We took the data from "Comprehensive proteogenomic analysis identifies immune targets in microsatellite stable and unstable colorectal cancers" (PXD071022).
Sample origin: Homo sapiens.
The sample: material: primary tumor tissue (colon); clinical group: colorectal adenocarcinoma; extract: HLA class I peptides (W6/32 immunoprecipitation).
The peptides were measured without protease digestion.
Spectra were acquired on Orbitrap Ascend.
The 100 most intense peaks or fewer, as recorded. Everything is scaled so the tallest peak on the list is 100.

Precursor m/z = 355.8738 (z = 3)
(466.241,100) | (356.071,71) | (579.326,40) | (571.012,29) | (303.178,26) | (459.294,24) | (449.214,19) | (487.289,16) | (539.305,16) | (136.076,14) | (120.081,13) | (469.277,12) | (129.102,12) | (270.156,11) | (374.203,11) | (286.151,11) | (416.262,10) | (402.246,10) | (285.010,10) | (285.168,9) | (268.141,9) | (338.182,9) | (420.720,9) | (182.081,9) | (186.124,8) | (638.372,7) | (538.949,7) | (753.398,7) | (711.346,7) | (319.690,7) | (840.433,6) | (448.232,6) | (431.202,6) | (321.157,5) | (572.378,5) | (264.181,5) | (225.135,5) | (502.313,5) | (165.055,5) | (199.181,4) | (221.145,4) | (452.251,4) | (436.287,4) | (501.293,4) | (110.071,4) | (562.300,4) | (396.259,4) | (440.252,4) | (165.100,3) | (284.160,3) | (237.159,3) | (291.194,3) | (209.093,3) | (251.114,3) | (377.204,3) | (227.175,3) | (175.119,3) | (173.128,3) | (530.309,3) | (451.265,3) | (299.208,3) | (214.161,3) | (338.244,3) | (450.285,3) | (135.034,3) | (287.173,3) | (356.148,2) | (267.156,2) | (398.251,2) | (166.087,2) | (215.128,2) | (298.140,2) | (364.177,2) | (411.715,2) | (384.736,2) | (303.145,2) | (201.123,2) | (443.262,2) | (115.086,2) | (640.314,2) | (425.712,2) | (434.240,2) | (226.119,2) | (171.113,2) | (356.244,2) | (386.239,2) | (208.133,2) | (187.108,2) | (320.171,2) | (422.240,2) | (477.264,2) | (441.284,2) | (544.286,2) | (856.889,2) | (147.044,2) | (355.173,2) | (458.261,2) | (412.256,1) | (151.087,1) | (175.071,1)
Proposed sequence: GKTSLLQRY, 0.99
PTMs: none
Molecular formula: C47H80N14O14
Calculated monoisotopic mass: 1064.5978 Da
Precursor mass error: +1.6 ppm
From protein: Ras-related protein Rab-20 (RAB20, Q9NX57)
Residues: 17-25
Neutral mass: 1064.600 Da
What each peak is: 182.081 = y1, 338.182 = y2, 466.241 = y3, 579.326 = y4, 186.124 = b2, 287.173 = b3, 374.203 = b4, 487.289 = b5, 320.171 = y2-H2O, 321.157 = y2-NH3, 448.232 = y3-H2O, 449.214 = y3-NH3, 562.300 = y4-NH3, 469.277 = b5-H2O, 459.294 = a5, 398.251 = LQR internal, 136.076 = imm Y